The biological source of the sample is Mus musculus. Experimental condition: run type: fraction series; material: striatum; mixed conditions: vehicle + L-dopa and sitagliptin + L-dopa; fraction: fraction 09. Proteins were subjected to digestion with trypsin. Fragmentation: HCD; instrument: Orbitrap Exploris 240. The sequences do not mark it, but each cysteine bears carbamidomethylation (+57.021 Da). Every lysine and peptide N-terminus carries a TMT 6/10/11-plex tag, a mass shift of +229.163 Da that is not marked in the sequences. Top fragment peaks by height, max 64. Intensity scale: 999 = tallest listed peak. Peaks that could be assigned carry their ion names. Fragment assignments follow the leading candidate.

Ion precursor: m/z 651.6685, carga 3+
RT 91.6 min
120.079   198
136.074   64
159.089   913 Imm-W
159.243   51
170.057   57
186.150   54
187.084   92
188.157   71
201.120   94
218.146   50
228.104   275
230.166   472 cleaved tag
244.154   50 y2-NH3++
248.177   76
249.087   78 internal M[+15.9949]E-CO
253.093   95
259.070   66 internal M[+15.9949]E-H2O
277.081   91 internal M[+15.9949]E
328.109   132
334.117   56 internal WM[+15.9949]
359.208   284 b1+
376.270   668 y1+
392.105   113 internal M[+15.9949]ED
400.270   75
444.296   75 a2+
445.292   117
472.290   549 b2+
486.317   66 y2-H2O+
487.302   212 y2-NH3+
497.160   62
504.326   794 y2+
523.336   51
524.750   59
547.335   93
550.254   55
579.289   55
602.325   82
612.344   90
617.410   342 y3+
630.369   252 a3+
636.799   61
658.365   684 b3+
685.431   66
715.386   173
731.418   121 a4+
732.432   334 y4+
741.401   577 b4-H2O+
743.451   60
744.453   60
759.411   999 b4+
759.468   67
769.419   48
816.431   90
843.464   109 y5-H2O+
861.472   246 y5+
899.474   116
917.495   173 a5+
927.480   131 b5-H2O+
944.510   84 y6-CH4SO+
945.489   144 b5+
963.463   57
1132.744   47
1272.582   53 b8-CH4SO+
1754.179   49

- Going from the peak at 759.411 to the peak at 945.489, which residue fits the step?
  Gap 186.078: tryptophan (W), residue mass 186.079.

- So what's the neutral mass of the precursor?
  1951.984 Da = 3 × (m/z − 1.00728).

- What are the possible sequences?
  ELWTWM[+15.9949]EDLQK, confident, 99%

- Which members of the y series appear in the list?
  y1, y2, y3, y4 and y5.

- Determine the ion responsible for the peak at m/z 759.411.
  m/z 759.411 is due to b4+, that is, the first 4 residues (ELWT), charge 1+.

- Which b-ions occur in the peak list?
  b1, b2, b3, b4 and b5.